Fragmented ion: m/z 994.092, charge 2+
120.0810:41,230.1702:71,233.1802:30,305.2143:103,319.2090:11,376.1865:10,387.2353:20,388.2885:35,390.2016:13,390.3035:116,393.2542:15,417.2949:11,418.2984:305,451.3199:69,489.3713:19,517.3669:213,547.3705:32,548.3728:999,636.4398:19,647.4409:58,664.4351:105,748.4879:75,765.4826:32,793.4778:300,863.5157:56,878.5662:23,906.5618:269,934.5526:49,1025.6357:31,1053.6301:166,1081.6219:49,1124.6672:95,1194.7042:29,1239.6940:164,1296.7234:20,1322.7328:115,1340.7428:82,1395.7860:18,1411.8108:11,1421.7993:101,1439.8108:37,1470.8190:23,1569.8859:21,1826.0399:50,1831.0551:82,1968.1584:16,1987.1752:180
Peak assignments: 548.3728 y2; 418.2984 b1; 793.4778 b4; 906.5618 b5; 517.3669 b2; 1987.1752 prec; 1053.6301 b6; 1239.6940 b8; 390.3035 a1; 1322.7328 b9-H2O; 664.4351 b3; 305.2143 whole tag; 1421.7993 b10-H2O; 1124.6672 b7; 1340.7428 b9; 748.4879 y4; 451.3199 y1; 647.4409 y3; 863.5157 y5; 934.5526 y6; 1081.6219 y7; 120.0810 immonium F; 1439.8108 b10; 765.4826 a4; 1025.6357 a6; 1194.7042 y8; 1470.8190 y10; 878.5662 a5; 1569.8859 y11; 636.4398 a3; 489.3713 a2; 390.2016 internal FEL; 1411.8108 a10; 376.1865 internal VFE
What it could be: {"(+304.21)-IVFELFADTVPK(+304.21)": 0.99}
Calculated mass: 1986.1687 Da; Bond coverage: 11 of 11; Protein: Peptidyl-prolyl cis-trans isomerase (PPIA, A0A9F2QTF1); Residues: 20-31; Taxon: Python bivittatus; Observed mass: 1986.169 Da

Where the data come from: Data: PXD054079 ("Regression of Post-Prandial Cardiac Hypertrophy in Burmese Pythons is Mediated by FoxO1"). The sample comes from Python bivittatus. The sample: material: heart ventricle tissue; mixed: pooled feeding timepoints (TMT multiplex). The digest was prepared with trypsin. The instrument was Q Exactive HF-X. The peak lists were processed by MaxQuant, which moves fragments of known charge to their 1+ m/z.